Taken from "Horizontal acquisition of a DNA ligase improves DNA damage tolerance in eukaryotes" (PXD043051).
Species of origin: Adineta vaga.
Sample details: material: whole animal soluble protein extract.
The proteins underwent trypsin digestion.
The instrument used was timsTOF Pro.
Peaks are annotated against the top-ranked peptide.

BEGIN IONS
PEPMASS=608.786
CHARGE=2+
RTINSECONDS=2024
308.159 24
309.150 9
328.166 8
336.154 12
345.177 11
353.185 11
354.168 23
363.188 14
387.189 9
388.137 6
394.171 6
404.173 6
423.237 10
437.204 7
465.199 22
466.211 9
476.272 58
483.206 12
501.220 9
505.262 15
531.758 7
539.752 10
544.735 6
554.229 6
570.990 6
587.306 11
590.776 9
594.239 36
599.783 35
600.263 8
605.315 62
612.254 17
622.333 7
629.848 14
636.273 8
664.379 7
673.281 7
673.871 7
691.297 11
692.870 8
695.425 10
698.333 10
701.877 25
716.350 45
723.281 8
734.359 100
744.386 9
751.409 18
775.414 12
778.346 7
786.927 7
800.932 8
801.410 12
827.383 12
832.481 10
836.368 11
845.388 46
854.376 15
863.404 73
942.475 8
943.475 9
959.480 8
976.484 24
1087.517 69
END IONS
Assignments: 363.188 y3+ +ESK; 476.272 y4+ +L; 605.315 y5+ +E; 734.359 y6+ +E; 863.404 y7+ +E; 976.484 y8+ +L; 1087.517 y9+ +Q[Ammonia-loss]; 354.168 b3+ +EQ[Ammonia-loss]L; 483.206 b4+ +E; 612.254 b5+ +E; 854.376 b7+ +EL; 345.177 y3-H2O+; 587.306 y5-H2O+; 716.350 y6-H2O+; 845.388 y7-H2O+; 336.154 b3-H2O+; 465.199 b4-H2O+; 594.239 b5-H2O+; 723.281 b6-H2O+; 836.368 b7-H2O+; 599.783 prec-H2O++; 388.137 internal EEE; 501.220 internal LEEE
Ranked matches: {"EQ[Ammonia-loss]LEEELESK": 0.70}
Precursor neutral mass: 1215.557 Da